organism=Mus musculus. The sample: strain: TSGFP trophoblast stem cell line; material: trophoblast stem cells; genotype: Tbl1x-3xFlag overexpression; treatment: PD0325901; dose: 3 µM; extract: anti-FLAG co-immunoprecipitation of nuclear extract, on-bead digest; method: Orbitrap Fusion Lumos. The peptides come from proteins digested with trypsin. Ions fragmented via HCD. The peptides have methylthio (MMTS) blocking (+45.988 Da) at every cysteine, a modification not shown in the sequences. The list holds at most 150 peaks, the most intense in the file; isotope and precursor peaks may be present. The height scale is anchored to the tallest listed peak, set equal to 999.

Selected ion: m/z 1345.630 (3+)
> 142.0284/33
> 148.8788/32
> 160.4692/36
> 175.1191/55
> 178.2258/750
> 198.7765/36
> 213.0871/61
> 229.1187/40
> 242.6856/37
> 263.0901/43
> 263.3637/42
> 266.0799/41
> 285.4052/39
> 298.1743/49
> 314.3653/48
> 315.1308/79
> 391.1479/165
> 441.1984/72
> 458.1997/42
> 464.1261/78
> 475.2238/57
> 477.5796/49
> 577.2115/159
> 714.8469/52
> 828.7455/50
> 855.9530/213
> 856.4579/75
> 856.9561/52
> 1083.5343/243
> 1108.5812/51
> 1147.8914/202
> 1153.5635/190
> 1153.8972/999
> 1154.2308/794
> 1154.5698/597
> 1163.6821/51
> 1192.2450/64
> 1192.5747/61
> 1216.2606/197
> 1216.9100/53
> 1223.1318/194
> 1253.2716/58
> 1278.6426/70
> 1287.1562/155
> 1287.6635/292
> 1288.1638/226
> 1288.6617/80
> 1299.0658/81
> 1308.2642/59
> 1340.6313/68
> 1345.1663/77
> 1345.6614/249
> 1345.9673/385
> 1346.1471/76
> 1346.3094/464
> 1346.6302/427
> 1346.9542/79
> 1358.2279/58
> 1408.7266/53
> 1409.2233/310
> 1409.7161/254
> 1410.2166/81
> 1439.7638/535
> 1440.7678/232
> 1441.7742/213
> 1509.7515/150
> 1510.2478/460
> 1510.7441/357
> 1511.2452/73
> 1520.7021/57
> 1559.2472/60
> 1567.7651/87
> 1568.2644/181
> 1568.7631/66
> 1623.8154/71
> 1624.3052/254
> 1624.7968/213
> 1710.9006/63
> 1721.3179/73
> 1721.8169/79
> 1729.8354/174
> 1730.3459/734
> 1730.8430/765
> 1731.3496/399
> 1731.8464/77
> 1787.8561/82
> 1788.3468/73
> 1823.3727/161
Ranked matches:
1) LCQADPDLDSDKDETGAYLIDRDPTYFGPVLNYLR (0.90)
Modified residues: only the fixed ones
Monoisotopic mass: 4033.8714 Da
Bond coverage: 10 of 34
From protein: BTB/POZ domain-containing protein KCTD5 (Kctd5, Q8VC57)
Organism: Mus musculus
Precursor neutral mass: 4033.868 Da
Order not fixed by the main ion series: L1-C2, A4-D5, P6-D7, L8-D9, S10-D11, K12-D13, E14-D21, R22-D23, P24-L34
Peak assignments: 175.1191: y1; 263.0901: b2; 315.1308: internal QAD; 391.1479: b3; 441.1984: internal DPDL; 464.1261: internal CQAD; 577.2115: b5; 855.9530: y14++; 856.4579: y14++ isotope; 856.9561: y14++ 2nd isotope; 1278.6426: y22-NH3++; 1287.1562: y22++; 1287.6635: y22++ isotope; 1288.1638: y22++ 2nd isotope; 1288.6617: y22++ 3rd isotope; 1408.7266: y24++; 1439.7638: y12; 1440.7678: y12 isotope; 1441.7742: y12 2nd isotope; 1509.7515: y26++; 1510.2478: y26++ isotope; 1510.7441: y26++ 2nd isotope; 1511.2452: y26++ 3rd isotope; 1623.8154: y28++; 1624.3052: y28++ isotope; 1624.7968: y28++ 2nd isotope; 1710.9006: y14; 1721.3179: y30-NH3++; 1721.8169: y30-NH3++ isotope; 1729.8354: y30++